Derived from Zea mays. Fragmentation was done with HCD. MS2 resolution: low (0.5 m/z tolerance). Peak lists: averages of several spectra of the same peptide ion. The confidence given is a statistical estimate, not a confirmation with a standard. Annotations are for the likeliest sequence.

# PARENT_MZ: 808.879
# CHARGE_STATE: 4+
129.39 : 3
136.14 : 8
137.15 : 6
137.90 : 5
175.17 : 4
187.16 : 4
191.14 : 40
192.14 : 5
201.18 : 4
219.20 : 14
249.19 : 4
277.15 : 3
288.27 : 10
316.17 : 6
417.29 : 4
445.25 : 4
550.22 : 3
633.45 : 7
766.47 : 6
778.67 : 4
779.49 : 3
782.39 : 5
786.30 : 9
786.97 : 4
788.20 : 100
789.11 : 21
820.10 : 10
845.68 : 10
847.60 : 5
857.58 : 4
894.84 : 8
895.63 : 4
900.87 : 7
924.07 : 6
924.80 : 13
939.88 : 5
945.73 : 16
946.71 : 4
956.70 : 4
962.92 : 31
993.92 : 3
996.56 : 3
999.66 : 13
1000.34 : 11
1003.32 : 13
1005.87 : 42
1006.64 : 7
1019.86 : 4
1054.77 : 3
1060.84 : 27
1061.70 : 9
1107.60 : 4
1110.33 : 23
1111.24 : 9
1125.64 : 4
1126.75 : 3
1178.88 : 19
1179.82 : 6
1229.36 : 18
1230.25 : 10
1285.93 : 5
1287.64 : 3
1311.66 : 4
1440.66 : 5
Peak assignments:
- y1, 175.17
- y2, 288.27
- y3, 417.29
- y5, 633.45
- y7, 847.60
- y9, 1107.60
- y13^2, 788.20
- y14^2, 845.68
- y16^2, 945.73
- y17^2, 1003.32
- y18^2, 1060.84
- y19^2, 1110.33
- y20^2, 1178.88
- y20^3, 786.30
- y21^2, 1229.36
- y21^3, 820.10
- y22^2, 1285.93
- y25^3, 962.92
- b2, 219.20
- y26-18^3, 999.66
- b2-18, 201.18
- b4-18, 445.25
- b9-18, 996.56
- a2, 191.14
- y15^2 or y23-18^3, 894.84
- y26^3 or b18^2, 1005.87
Possible sequences:
- AFEDAEITHVDDTVDPVRDMETISEELR (confidence 99%)
Chemical formula: C136H214N36O53S | Monoisotopic mass: 3231.4878 Da | Explained intensity: 67% | Cleavages seen: 17 of 27